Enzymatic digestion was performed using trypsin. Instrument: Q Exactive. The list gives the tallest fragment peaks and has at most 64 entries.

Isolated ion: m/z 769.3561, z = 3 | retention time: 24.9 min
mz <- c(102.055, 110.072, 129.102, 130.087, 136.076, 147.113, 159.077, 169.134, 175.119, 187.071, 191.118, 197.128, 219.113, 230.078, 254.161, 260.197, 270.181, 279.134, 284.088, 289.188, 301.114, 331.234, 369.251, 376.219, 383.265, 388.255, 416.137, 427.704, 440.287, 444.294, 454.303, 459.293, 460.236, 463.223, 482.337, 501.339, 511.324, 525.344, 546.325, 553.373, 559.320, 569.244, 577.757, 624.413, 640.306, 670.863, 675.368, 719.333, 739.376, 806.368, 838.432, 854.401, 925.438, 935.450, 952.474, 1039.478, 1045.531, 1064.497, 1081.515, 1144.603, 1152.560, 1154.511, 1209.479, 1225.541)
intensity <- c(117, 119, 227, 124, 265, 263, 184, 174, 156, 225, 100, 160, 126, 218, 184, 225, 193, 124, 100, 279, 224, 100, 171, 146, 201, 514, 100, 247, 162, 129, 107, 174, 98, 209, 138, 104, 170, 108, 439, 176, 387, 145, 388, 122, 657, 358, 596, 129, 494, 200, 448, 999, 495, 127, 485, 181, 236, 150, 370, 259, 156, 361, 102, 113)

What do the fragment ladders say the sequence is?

The precursor m/z of 769.3561 at charge 3+ translates to a neutral mass of 2305.046 Da.

Series: y; read from: C-terminus; start: water plus a proton (19.018):
y1 147.113: +128.095 = K
y2 260.197: +113.084 = L/I
y3 331.234: +71.037 = A
y4 388.255: +57.021 = G
y5 459.293: +71.038 = A
y6 546.325: +87.032 = S
y7 675.368: +129.043 = E
y8 838.432: +163.064 = Y
y9 952.474: +114.042 = N
y10 1081.515: +129.041 = E
y11 1152.560: +71.045 = A
Difference between MH+ and the last y ion: 1153.49 = a stretch that the mass alone does not identify

Reading the b ions from the N-terminus, with a proton (1.007) as the start:
b2 254.161: +253.154 = a gap (could be P + R, in either order)
b? 640.306: +386.145 = a stretch that the mass alone does not identify
b? 739.376: +99.070 = V
b? 854.401: +115.025 = D
b? 925.438: +71.037 = A
b? 1039.478: +114.040 = N
b? 1154.511: +115.033 = D
b? 1225.541: +71.030 = A

Result: (253.154 Da)(386.145 Da)VDANDAENYESAGALK, incomplete where a mass is shown. Each L may be isoleucine.

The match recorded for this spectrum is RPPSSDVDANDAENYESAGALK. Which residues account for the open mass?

253.154 = RP (calculated 253.154)
386.145 = PSSD (calculated 386.144)
Calculated mass 2305.046 Da; observed 2305.046 Da.

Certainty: 99%
Fragment matches: Imm-E at 102.06, y1-H2O at 129.10, y1-NH3 at 130.09, Imm-Y at 136.08, y1 at 147.11, int SA at 159.08, int DA at 187.07, int ND at 230.08, b2 at 254.16, y2 at 260.20, int DAN at 301.11, y3 at 331.23, y4 at 388.26, b8++ at 427.70, y5 at 459.29, b9++ at 463.22, y6 at 546.33, b11-NH3++ at 569.24, b11++ at 577.76, b6 at 640.31, y7 at 675.37, b7 at 739.38, y8 at 838.43, b8 at 854.40, b9 at 925.44, y9-NH3 at 935.45, y9 at 952.47, b10 at 1039.48, y10-NH3 at 1064.50, y10 at 1081.52, y11 at 1152.56, b11 at 1154.51, b12 at 1225.54